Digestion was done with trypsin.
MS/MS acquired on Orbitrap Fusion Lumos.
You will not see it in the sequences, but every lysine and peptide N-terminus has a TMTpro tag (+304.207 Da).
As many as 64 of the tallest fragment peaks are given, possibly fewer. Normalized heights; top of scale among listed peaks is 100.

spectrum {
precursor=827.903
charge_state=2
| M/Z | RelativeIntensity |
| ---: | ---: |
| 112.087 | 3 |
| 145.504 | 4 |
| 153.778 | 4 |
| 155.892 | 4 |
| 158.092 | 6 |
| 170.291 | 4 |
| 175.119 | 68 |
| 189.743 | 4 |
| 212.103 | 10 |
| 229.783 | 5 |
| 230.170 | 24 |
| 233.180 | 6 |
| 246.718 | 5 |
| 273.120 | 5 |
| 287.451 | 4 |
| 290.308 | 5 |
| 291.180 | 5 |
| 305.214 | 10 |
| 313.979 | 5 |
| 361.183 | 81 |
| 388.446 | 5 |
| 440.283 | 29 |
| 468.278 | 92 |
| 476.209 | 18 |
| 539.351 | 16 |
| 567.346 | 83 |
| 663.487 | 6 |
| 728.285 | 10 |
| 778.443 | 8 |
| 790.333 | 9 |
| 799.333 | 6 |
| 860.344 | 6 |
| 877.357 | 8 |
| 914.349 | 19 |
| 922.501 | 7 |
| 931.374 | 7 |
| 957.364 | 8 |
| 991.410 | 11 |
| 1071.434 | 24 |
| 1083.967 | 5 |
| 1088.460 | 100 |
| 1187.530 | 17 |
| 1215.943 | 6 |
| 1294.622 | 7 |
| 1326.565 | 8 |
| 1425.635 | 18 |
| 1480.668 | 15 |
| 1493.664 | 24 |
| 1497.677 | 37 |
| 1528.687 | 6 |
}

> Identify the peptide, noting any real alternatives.
YVPNSGQEDADR
Probability: 99%

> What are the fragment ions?
175.119 = y1; 361.183 = y3; 476.209 = y4; 790.333 = y7; 877.357 = y8; 991.410 = y9; 1088.460 = y10; 1187.530 = y11; 468.278 = b1; 567.346 = b2; 778.443 = b4; 922.501 = b6; 1294.622 = b9; 158.092 = y1-NH3; 273.120 = y2-NH3; 860.344 = y8-NH3; 1071.434 = y10-NH3; 440.283 = a1; 539.351 = a2; 212.103 = internal PN; 112.087 = imm(R-NH3); 305.214 = cleaved tag